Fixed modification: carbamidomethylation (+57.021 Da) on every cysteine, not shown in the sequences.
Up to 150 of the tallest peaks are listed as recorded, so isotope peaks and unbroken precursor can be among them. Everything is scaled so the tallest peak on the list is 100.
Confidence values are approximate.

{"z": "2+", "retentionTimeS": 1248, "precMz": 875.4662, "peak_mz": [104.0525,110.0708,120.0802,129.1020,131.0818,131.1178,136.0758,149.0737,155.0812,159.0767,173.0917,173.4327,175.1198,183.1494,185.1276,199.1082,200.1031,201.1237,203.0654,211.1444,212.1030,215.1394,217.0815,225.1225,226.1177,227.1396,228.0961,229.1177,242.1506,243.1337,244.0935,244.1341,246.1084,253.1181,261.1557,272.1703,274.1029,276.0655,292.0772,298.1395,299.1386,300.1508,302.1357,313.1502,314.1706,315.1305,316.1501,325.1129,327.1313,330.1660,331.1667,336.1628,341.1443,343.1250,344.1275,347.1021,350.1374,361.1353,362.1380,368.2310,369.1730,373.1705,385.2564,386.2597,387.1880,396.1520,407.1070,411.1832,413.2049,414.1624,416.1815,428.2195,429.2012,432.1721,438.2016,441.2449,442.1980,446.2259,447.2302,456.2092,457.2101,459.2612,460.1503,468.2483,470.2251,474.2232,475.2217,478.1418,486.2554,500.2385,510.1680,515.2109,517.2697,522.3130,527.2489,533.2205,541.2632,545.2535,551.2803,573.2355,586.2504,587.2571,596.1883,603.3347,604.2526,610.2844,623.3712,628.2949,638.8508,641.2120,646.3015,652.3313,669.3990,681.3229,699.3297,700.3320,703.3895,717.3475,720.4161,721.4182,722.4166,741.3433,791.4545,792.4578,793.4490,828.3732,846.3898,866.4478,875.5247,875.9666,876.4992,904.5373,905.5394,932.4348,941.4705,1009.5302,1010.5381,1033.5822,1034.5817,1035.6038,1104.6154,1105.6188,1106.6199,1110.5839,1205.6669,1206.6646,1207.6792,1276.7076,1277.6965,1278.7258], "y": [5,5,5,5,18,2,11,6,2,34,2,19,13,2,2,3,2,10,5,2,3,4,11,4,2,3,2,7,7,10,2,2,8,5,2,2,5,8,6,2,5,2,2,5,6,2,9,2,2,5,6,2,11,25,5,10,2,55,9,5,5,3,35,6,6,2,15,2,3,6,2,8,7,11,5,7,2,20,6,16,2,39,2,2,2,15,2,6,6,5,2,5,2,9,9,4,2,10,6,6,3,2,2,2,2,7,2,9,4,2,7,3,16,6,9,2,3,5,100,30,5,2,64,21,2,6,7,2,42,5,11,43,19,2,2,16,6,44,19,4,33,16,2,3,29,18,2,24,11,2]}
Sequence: SASDIATAELAPTHPIR
Conf.: confident
Mods: none
Error: +6.9 ppm
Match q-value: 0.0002
Observed mass: 1748.918 Da
Peak assignments:
imm(H) 110.0708
a_2 131.0818
int AT-H2O 155.0812
b_2 159.0767
int AT 173.0917
y_1 175.1198
int PI-CO 183.1494
int IA 185.1276
int PT 199.1082
int DI-CO 201.1237
int SD 203.0654
int PI 211.1444
int EL-CO 215.1394
int EL-H2O 225.1225
b_3-H2O 228.0961
int DI 229.1177
int EL 243.1337
b_3 246.1084
int ASD 274.1029
int SDI-H2O 298.1395
int TAE 302.1357
int AEL 314.1706
int SDI 316.1501
b_4-H2O 343.1250
b_4-H2O+i 344.1275
b_4 361.1353
b_4+i 362.1380
y_3-NH3 368.2310
int ATAE 373.1705
y_3 385.2564
y_3+i 386.2597
int ASDI 387.1880
a_5 446.2259
a_5+i 447.2302
b_5-H2O 456.2092
b_5-H2O+i 457.2101
b_5 474.2232
y_4 522.3130
b_6-H2O 527.2489
b_6 545.2535
y_11^2 603.3347
y_5 623.3712
b_7-H2O 628.2949
y_12^2 638.8508
b_7 646.3015
b_8-H2O 699.3297
b_8-H2O+i 700.3320
y_6-NH3 703.3895
b_8 717.3475
y_6 720.4161
y_6+i 721.4182
y_6+2i 722.4166
y_7 791.4545
y_7+i 792.4578
b_9-H2O 828.3732
b_9 846.3898
parent-H2O^2 866.4478
y_8 904.5373
y_8+i 905.5394
b_10-H2O 941.4705
y_9 1033.5822
y_9+i 1034.5817
y_10 1104.6154
y_10+i 1105.6188
y_10+2i 1106.6199
y_11 1205.6669
y_11+i 1206.6646
y_12 1276.7076

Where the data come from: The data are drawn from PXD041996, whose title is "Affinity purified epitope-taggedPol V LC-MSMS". The sample was sourced from Arabidopsis thaliana. Cleavage enzyme: trypsin. How were the spectra acquired? On Q Exactive, using HCD.